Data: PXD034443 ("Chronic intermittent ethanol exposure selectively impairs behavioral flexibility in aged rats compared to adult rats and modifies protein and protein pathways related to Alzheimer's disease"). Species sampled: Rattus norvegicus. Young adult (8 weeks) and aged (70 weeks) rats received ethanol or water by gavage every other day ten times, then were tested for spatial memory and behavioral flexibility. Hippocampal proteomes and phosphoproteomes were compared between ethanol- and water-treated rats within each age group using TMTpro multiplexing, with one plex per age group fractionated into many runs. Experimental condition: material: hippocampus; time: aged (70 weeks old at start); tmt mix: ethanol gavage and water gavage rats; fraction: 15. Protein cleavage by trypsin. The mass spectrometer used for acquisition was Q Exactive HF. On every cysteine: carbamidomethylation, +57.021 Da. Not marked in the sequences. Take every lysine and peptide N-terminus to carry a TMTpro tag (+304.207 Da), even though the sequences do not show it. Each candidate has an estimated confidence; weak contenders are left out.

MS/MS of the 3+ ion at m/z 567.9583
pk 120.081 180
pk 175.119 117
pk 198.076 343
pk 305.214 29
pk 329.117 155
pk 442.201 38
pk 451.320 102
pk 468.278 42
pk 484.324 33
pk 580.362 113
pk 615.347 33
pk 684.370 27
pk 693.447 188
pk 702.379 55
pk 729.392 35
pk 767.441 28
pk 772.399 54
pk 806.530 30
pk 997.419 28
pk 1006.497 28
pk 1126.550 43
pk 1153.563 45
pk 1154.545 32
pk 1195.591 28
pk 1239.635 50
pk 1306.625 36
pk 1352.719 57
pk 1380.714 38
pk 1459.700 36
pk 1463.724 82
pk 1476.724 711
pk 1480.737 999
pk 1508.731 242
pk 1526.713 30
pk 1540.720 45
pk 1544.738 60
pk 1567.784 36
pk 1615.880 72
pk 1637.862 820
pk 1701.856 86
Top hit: YFSFPGELLM(ox)R and a sodium ion in place of a proton (+21.982 Da), position not fixed by the fragments 40%; else anything else 60%
Fragment assignments:
175.119 → y1
468.278 → b1
615.347 → b2
702.379 → b3
1154.545 → b7
1380.714 → b9
484.324 → y4-CH4SO
684.370 → b3-H2O
1126.550 → a7
1352.719 → a9
1701.856 → p
120.081 → Imm-F
305.214 → tag ion